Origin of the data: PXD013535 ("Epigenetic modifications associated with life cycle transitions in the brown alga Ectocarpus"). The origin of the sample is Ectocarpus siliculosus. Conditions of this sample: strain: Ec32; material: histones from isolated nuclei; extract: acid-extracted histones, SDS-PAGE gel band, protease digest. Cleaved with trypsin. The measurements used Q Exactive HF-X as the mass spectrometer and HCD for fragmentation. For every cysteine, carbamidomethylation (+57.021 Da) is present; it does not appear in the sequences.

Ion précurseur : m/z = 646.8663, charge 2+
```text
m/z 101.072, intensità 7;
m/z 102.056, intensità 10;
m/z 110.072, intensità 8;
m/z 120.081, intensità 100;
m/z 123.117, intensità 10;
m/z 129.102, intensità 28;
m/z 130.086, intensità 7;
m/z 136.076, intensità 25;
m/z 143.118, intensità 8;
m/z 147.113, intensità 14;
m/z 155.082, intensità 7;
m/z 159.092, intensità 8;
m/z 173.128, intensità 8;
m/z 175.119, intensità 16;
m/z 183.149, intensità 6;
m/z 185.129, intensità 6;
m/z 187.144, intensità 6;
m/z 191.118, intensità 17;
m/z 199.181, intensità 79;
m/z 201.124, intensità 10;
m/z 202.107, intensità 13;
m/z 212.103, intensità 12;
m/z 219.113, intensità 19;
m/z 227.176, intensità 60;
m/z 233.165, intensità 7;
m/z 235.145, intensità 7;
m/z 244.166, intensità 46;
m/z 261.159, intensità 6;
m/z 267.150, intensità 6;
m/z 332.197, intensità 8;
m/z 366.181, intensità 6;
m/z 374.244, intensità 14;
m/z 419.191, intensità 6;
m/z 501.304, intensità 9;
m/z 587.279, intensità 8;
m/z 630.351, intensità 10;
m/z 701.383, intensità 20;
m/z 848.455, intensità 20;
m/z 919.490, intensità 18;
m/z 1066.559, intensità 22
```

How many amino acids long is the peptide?
A total of 12 residues.

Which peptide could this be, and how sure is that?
{"LLFAFAEASVPK": "very high, 99%"}

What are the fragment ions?
y1 (147.113), y2 (244.166), y5 (501.304), y6 (630.351), y7 (701.383), y8 (848.455), y9 (919.490), y10 (1066.559), b2 (227.176), b3 (374.244), y1-H2O (129.102), y1-NH3 (130.086), a2 (199.181), int FA-CO (191.118), int FA (219.113), int LF-CO (233.165), int LF (261.159), int LFA (332.197), int FAF (366.181), int AFAE (419.191), immonium E (102.056), immonium F (120.081)

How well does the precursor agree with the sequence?
The deviation from the calculated m/z of 646.8661 is +0.3 ppm.

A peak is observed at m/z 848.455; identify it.
mz=848.455; ion=y8; description=the last 8 residues (FAEASVPK), charge 1+

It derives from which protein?
Propionyl-CoA carboxylase beta chain, mitochondrial (Esi_0006_0178, D8LQL0), residues 330 to 341.